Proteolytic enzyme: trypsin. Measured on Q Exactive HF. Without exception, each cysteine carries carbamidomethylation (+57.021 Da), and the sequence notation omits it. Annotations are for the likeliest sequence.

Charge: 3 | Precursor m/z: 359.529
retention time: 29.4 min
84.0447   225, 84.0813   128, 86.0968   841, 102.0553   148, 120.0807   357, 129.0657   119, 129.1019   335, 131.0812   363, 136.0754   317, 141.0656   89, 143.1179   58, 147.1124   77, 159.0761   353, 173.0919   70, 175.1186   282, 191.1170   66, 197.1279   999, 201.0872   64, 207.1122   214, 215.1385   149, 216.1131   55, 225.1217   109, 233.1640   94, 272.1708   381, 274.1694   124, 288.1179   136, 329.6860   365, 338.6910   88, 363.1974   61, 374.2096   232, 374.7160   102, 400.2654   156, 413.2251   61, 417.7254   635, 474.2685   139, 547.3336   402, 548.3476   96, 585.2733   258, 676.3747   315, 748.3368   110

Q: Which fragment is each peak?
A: immonium E-H2O at 84.0447, immonium K-NH3 at 84.0813, immonium L/I at 86.0968, a(1) at 102.0553, immonium F at 120.0807, internal SA-CO at 131.0812, internal SA-H2O at 141.0656, internal SA at 159.0761, internal AE-CO at 173.0919, y(1) at 175.1186, internal AE at 201.0872, a(2) at 215.1385, b(2)-H2O at 225.1217, y(2) at 272.1708, y(4)^2 at 274.1694, internal SAE at 288.1179, y(5)-H2O^2 at 329.6860, y(5)^2 at 338.6910, y(6)^2 at 374.2096, y(3) at 400.2654, y(7)^2 at 417.7254, y(8)^2 at 474.2685, y(4) at 547.3336, y(5) at 676.3747

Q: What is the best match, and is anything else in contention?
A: ELSAEFKPR
Confidence: 99%

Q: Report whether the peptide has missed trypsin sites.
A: No missed sites.

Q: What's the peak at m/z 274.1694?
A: m/z: 274.1694 | Ion: y(4)^2 | Description: the last 4 residues (FKPR), charge 2+